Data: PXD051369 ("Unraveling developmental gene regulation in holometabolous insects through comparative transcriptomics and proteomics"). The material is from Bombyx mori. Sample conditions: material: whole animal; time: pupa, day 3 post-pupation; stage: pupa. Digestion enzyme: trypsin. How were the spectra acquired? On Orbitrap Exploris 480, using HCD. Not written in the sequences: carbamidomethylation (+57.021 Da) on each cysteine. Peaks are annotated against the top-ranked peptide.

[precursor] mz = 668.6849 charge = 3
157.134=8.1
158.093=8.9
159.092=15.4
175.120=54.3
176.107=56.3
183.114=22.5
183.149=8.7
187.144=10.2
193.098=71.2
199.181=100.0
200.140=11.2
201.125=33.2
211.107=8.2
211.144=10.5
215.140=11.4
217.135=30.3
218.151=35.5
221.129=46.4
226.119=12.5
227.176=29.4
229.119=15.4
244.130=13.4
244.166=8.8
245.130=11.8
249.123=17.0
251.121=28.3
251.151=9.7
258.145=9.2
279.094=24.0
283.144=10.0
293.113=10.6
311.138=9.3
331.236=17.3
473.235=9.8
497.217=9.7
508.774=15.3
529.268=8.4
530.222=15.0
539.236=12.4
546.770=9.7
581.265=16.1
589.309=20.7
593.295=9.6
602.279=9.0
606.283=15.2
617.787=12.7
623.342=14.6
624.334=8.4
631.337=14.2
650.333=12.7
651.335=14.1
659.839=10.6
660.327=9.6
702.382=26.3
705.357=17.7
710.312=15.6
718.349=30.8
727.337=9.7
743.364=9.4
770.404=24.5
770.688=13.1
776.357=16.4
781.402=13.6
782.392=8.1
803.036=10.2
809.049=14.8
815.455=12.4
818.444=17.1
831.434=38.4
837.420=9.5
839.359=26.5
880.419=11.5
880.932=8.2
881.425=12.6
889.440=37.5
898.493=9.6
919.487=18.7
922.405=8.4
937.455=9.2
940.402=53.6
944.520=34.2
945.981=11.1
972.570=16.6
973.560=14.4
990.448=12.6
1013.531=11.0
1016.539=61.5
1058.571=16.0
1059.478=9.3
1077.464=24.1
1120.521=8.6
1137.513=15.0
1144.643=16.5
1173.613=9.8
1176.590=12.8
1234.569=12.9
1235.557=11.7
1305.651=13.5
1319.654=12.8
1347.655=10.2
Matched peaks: [(199.181, "a2"), (889.440, "y14 2+"), (218.151, "y2"), (201.125, "y2-NH3"), (227.176, "b2"), (770.404, "y6"), (331.236, "y3"), (623.342, "y5"), (781.402, "y12 2+"), (1305.651, "y10"), (1176.590, "y9"), (200.140, "y2-H2O"), (945.981, "y15 2+"), (1013.531, "y8"), (473.235, "int. TDKQ"), (898.493, "y7"), (593.295, "y14 3+"), (837.420, "b13 2+"), (937.455, "y15-NH3 2+"), (880.932, "y14-NH3 2+")]
Ranking:
1. LLTDKQEYDKFYEIAK: secure, 99%
Mods: none; Molecular formula: C93H142N20O29; Precursor error: +3.8 ppm; Explained intensity: 23%; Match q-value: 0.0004; Organism: Bombyx mori; Precursor neutral mass: 2003.033 Da; Order not fixed by the main ion series: T3-D4, K5-Q6, Y12-E13, A15-K16